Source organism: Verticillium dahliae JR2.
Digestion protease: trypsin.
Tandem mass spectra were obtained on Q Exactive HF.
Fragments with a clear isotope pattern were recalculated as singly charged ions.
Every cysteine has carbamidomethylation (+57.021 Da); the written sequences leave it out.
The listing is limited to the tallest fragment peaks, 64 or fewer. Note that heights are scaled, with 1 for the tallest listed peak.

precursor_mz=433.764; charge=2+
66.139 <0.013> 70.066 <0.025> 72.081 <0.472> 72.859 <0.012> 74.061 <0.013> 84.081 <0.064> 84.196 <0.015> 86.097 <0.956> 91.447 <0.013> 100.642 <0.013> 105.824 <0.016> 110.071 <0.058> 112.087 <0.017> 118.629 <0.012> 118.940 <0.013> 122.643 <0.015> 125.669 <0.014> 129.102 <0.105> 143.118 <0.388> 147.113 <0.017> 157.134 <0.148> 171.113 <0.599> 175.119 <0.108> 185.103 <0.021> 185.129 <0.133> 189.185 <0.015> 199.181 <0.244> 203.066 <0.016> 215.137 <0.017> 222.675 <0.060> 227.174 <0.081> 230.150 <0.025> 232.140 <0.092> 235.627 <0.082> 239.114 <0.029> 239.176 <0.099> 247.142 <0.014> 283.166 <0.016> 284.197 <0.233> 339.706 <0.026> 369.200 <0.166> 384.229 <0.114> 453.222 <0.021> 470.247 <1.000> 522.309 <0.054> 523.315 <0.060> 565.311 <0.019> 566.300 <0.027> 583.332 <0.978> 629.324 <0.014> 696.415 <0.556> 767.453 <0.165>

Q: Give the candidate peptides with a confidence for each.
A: VAIITHGR 99%

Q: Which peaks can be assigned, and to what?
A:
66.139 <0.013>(?) 70.066 <0.025>(?) 72.081 <0.472>(immonium V) 72.859 <0.012>(?) 74.061 <0.013>(immonium T) 84.081 <0.064>(?) 84.196 <0.015>(?) 86.097 <0.956>(immonium L/I) 91.447 <0.013>(?) 100.642 <0.013>(?) 105.824 <0.016>(?) 110.071 <0.058>(immonium H) 112.087 <0.017>(immonium R-NH3) 118.629 <0.012>(?) 118.940 <0.013>(?) 122.643 <0.015>(?) 125.669 <0.014>(?) 129.102 <0.105>(?) 143.118 <0.388>(a2) 147.113 <0.017>(?) 157.134 <0.148>(int. AI-CO) 171.113 <0.599>(b2) 175.119 <0.108>(y1) 185.103 <0.021>(?) 185.129 <0.133>(int. AI) 189.185 <0.015>(?) 199.181 <0.244>(int. II-CO) 203.066 <0.016>(?) 215.137 <0.017>(int. IT) 222.675 <0.060>(?) 227.174 <0.081>(int. II) 230.150 <0.025>(?) 232.140 <0.092>(y2) 235.627 <0.082>(y4++) 239.114 <0.029>(int. TH) 239.176 <0.099>(?) 247.142 <0.014>(?) 283.166 <0.016>(y5-H2O++) 284.197 <0.233>(b3) 339.706 <0.026>(y6-H2O++) 369.200 <0.166>(y3) 384.229 <0.114>(y7++) 453.222 <0.021>(y4-NH3) 470.247 <1.000>(y4) 522.309 <0.054>(?) 523.315 <0.060>(?) 565.311 <0.019>(?) 566.300 <0.027>(y5-NH3) 583.332 <0.978>(y5) 629.324 <0.014>(?) 696.415 <0.556>(y6) 767.453 <0.165>(y7)

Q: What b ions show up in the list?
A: b2 and b3.

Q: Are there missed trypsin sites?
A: Count: 0.

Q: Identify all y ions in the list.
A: y1, y2, y3, y4, y5, y6 and y7.

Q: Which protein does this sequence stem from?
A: 60S ribosomal protein L27 (BJF96_g5048, A0A2J8EWI2), residues 9 to 16.